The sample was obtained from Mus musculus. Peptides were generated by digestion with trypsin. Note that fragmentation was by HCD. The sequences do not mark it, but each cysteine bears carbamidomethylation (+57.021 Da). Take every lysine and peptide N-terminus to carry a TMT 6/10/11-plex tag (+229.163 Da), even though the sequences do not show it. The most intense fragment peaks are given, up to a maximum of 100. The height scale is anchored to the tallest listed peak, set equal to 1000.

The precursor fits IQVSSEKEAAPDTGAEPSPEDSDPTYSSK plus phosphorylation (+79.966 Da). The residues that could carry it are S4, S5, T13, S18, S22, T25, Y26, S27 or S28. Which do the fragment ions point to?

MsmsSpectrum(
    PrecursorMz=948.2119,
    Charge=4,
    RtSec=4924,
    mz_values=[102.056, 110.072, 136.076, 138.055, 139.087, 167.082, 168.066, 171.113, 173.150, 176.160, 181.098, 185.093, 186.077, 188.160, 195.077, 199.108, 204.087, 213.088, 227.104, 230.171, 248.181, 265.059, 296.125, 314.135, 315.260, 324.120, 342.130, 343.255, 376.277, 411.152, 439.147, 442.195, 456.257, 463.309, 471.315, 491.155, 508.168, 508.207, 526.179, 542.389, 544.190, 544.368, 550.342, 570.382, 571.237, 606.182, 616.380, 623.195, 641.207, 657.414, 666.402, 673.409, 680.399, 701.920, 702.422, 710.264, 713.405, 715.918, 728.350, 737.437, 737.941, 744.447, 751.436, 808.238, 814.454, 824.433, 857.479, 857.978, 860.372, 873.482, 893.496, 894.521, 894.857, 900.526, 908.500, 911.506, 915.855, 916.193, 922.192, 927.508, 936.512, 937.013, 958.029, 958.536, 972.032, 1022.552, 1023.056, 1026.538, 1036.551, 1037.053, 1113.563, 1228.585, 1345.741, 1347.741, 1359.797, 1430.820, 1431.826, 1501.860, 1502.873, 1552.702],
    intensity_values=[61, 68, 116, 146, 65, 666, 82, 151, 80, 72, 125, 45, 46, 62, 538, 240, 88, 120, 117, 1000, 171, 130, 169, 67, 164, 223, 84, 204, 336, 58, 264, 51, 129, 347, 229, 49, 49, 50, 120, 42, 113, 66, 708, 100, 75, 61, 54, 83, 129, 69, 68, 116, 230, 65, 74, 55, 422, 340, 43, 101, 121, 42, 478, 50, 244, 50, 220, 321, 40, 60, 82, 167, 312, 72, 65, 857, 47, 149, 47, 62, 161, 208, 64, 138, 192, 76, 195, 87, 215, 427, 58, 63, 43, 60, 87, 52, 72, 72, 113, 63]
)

The modified site is S18, giving IQVSSEKEAAPDTGAEPS(+79.97)PEDSDPTYSSK. It is S18, and not S22, that fits y8 at 1113.563 and y9 at 1228.585. b14^2 at 936.512, b15^2 at 972.032 and b16^2 at 1036.551 can be matched with the modification on S18, but not with it on T13. On the basis of y6^2 at 456.257, y5 at 814.454 and y6 at 911.506, the site that fits is S18, not T25.

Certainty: near certain
Fragment matches:
102.056 imm(E)
136.076 imm(Y)
171.113 int(PT-28)
181.098 int(PT-18)
185.093 int(PD-28)
199.108 int(PT)
213.088 int(PD)
227.104 int(EP)
230.171 cleaved tag
265.059 int(PS(+79.97))
296.125 int(PDT-18)
314.135 int(PDT)
315.260 a1
324.120 int(PED-18)
342.130 int(PED)
343.255 b1
376.277 y1
442.195 int(PDTGA)
456.257 y6^2
463.309 y2
471.315 b2
491.155 int(EPS(+79.97)P)
542.389 a3
544.190 int(PEDSD)
550.342 y3
570.382 b3
571.237 int(PDTGAE)
606.182 int(PS(+79.97)PED)
657.414 b4
680.399 b8^2
713.405 y4
715.918 b9^2
744.447 b5
751.436 b10^2
814.454 y5
857.479 b12^2
857.978 b12^2 M+1
873.482 b6
893.496 y6-18
911.506 y6
927.508 b14-18^2
936.512 b14^2
937.013 b14^2 M+1
972.032 b15^2
1026.538 y7
1036.551 b16^2
1037.053 b16^2 M+1
1113.563 y8
1228.585 y9
1359.797 b8
1430.820 b9
1431.826 b9 M+1
1501.860 b10
1502.873 b10 M+1